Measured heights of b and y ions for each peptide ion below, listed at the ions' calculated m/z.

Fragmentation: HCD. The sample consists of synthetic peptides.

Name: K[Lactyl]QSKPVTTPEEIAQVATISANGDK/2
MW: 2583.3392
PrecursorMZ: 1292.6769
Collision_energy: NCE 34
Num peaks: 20
147.1128 37 y1
262.1397 58 y2
319.1612 194 y3
329.1819 999 b2
416.2140 525 b3
433.2041 275 y4
504.2412 207 y5
544.3090 142 b4
591.2733 745 y6
704.3574 89 y7
740.4301 109 b6
805.4050 266 y8
841.4778 98 b7
876.4421 552 y9
942.5255 142 b8
975.5106 131 y10
1103.5691 95 y11
1174.6062 116 y12
1297.6635 70 b11
1642.8282 248 y16

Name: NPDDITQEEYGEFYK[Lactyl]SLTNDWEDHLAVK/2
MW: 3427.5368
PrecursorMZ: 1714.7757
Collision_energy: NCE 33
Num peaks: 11
212.1030 295 b2
317.2183 178 y3
430.3024 205 y4
442.1569 999 b4
555.2409 548 b5
567.3613 312 y5
682.3882 298 y6
997.5101 300 y8
1112.5315 207 y18 2+
1112.5371 207 y9
1527.7438 227 y13

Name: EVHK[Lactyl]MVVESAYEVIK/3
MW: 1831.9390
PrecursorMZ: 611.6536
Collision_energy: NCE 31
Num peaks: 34
147.1128 302 y1
229.1183 249 b2
260.1969 299 y2
283.6503 45 b4 2+
326.1892 144 y5 2+
349.1705 171 b5 2+
359.2653 212 y3
361.7078 19 y6 2+
366.1772 249 b3
398.7047 164 b6 2+
405.2238 44 y7 2+
448.2390 66 b7 2+
488.3079 252 y4
512.7603 31 b8 2+
519.2793 36 y9 2+
556.2762 15 b9 2+
566.2933 654 b4
591.7948 19 b10 2+
651.3712 708 y5
673.3265 6 b11 2+
697.3338 979 b5
722.4083 295 y6
734.3918 3 y12 2+
737.8478 23 b12 2+
796.4022 999 b6
809.4404 930 y7
852.4554 12 y14 2+
895.4706 224 b7
938.4829 723 y8
1024.5132 75 b8
1037.5514 150 y9
1136.6198 20 y10
1345.6456 2 b11
1573.7567 14 b13

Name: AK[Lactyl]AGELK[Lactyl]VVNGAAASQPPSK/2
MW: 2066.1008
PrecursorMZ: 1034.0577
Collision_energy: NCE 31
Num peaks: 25
147.1128 98 y1
234.1448 21 y2
272.1605 368 b2
343.1976 217 b3
428.2504 999 y4
556.3090 170 y5
642.3457 245 b6
643.3409 88 y6
713.3884 108 y14 2+
714.3781 16 y7
756.4069 10 b15 2+
785.4152 162 y8
834.4518 204 y16 2+
842.4618 311 b7
856.4523 57 y9
913.4738 285 y10
941.5302 60 b8
1027.5167 538 y11
1040.5986 80 b9
1126.5851 450 y12
1225.6536 407 y13
1424.7744 17 b14
1425.7697 298 y14
1538.8536 38 y15
1724.9177 45 y17

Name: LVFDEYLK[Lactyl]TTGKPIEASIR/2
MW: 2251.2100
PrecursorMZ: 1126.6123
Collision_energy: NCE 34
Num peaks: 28
175.1190 188 y1
213.1598 177 b2
360.2282 39 b3
375.2350 77 y3
446.2722 217 y4
475.2551 72 b4
575.3148 87 y5
604.2977 97 b5
686.8934 67 y12 2+
743.4354 69 y13 2+
767.3610 135 b6
785.4516 763 y7
824.9670 52 y14 2+
880.4451 42 b7
889.4883 55 y15 2+
913.5466 122 y8
947.0018 29 y16 2+
970.5680 383 y9
1020.5360 83 y17 2+
1070.0702 29 y18 2+
1071.6157 451 y10
1080.5612 39 b8
1172.6633 999 y11
1372.7794 611 y12
1485.8635 359 y13
1648.9269 193 y14
1777.9695 33 y15
1892.9963 32 y16

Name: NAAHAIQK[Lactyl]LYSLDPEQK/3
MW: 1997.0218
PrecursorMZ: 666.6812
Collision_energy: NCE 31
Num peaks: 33
138.0893 21 y2 2+
147.1128 248 y1
186.0873 95 b2
251.1370 39 y4 2+
275.1714 184 y2
365.1925 41 y6 2+
394.1833 51 b4
404.2140 82 y3
453.7432 535 b8 2+
465.2205 301 b5
490.2402 78 y8 2+
501.2667 999 y4
578.3045 149 b6
591.8170 12 b10 2+
616.2937 182 y5
635.3329 73 b11 2+
691.8750 19 b12 2+
706.3631 388 b7
729.3777 206 y6
749.3884 31 b13 2+
767.4116 16 y12 2+
816.4098 459 y7
871.4596 23 y14 2+
906.4792 473 b8
906.9781 25 y15 2+
942.4967 21 y16 2+
979.4731 452 y8
1019.5632 219 b9
1092.5571 47 y9
1182.6266 15 b10
1292.6732 20 y10
1382.7427 4 b12
1533.8159 5 y12

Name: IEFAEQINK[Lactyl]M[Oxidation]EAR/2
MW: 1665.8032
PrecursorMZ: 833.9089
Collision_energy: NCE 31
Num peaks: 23
175.1190 804 y1
243.1339 999 b2
246.1561 144 y2
375.1987 97 y3
390.2024 172 b3
461.2395 195 b4
522.2341 184 y4
539.2715 99 y8 2+
573.2955 38 b9 2+
590.2820 147 b5
603.7928 57 y9 2+
639.3113 31 y10 2+
711.3345 66 b11 2+
718.3406 60 b6
722.3502 407 y5
831.4247 13 b7
836.3931 203 y6
949.4772 394 y7
1077.5358 181 y8
1145.5837 52 b9
1206.5784 191 y9
1277.6155 48 y10
1424.6838 91 y11

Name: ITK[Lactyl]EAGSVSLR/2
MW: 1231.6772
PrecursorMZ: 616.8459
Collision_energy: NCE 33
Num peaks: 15
175.1190 259 y1
215.1390 91 b2
288.2030 45 y2
375.2350 73 y3
415.2551 45 b3
474.3035 49 y4
509.7800 117 y9 2+
544.2977 25 b4
560.3038 94 y10 2+
561.3355 87 y5
618.3569 480 y6
689.3940 843 y7
818.4366 999 y8
1018.5527 489 y9
1119.6005 164 y10

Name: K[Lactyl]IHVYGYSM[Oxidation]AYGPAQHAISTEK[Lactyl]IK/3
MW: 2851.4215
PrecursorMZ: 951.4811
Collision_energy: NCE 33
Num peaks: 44
147.1128 191 y1
260.1969 152 y2
314.2074 56 b2
451.2664 999 b3
460.3130 190 y3
510.7611 28 b8 2+
549.8113 135 y9 2+
550.3348 380 b4
584.2788 46 b9 2+
589.3555 38 y4
619.7974 72 b10 2+
649.3591 39 y11 2+
690.4033 86 y5
697.8856 212 y12 2+
713.3981 233 b5
726.3963 237 y13 2+
770.4196 95 b6
777.4352 452 y6
807.9279 109 y14 2+
843.4465 77 y15 2+
890.5193 388 y7
933.4828 249 b7
946.4434 51 b16 2+
960.4802 70 y17 2+
961.5565 514 y8
981.9620 92 b17 2+
1020.5149 154 b8
1038.5040 123 b18 2+
1042.0118 35 y18 2+
1070.5226 97 y19 2+
1098.6154 420 y9
1152.0543 187 y20 2+
1167.5503 86 b9
1197.0652 99 b21 2+
1201.5885 65 y21 2+
1226.6740 94 y10
1238.5874 169 b10
1270.1179 47 y22 2+
1394.7638 195 y12
1401.6508 98 b11
1451.7853 388 y13
1458.6722 125 b12
1614.8486 105 y14
1685.8857 46 y15